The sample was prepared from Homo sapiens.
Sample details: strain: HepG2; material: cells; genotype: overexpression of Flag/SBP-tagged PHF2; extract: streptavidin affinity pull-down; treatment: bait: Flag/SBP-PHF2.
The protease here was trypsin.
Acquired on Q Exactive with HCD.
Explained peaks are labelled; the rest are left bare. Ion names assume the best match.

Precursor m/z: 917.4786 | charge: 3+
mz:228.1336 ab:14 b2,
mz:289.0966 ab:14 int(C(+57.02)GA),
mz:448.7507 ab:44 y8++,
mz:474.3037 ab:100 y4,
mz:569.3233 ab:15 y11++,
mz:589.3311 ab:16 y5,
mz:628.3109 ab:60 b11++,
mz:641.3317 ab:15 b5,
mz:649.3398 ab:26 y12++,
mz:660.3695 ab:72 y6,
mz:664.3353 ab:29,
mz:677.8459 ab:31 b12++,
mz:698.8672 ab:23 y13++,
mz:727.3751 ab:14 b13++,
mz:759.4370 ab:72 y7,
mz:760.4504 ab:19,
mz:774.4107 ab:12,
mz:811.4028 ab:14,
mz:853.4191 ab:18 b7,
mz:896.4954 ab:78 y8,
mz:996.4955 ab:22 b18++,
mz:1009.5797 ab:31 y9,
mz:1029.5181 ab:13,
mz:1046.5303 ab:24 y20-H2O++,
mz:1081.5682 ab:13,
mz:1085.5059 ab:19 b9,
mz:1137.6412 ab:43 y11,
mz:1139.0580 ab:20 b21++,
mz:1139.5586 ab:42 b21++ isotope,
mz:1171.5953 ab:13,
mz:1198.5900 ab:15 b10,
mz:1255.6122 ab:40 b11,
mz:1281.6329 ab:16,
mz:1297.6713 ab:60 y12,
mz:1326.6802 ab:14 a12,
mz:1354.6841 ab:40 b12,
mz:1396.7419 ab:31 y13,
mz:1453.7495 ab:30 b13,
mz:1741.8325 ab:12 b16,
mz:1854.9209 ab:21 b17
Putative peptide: VQAE(+57.02)RPDTMLGVVC(+57.02)GALHVADVSLR
How sure: moderate
Alternatives: VQAERPD(+57.02)TMLGVVC(+57.02)GALHVADVSLR (very weak)
These differ only in where the modification sits.